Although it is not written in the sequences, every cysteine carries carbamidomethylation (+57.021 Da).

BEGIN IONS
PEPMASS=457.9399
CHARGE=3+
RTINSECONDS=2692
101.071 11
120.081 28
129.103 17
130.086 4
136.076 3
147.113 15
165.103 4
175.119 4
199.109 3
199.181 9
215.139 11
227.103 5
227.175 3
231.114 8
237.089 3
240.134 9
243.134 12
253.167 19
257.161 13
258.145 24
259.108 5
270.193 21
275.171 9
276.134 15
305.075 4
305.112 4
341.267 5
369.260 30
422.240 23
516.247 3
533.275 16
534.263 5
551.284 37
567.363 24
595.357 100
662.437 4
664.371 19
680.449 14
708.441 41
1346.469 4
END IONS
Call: LRVPELIEFQK, probability 99%
Modifications: none
Elemental formula: C64H106N16O17
Share of listed intensity explained: 90%
Cleavages seen: 8 of 10
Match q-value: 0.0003
Protein's organism: Sordaria macrospora
Stretches of unproven order: L1-R2, P4-E5
Interpreted peaks:
147.113 → y1+
275.171 → y2+
422.240 → y3+
551.284 → y4+
664.371 → y5+
270.193 → b2+
369.260 → b3+
595.357 → b5+
708.441 → b6+
129.103 → y1-H2O+
130.086 → y1-NH3+
257.161 → y2-H2O+
258.145 → y2-NH3+
533.275 → y4-H2O+
253.167 → b2-NH3+
341.267 → a3+
567.363 → a5+
680.449 → a6+
199.109 → internal PE-CO
199.181 → internal LI-CO
215.139 → internal EL-CO
227.103 → internal PE
227.175 → internal LI
243.134 → internal EL
276.134 → internal FQ
101.071 → Imm-Q
120.081 → Imm-F

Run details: Sample origin: Sordaria macrospora. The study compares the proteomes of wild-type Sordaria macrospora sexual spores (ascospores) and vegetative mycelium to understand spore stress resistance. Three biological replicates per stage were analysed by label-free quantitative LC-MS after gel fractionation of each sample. Conditions of this sample: genotype: wild type; medium: SWG medium. The digest was prepared with trypsin. Spectra were recorded on Q Exactive HF using HCD fragmentation.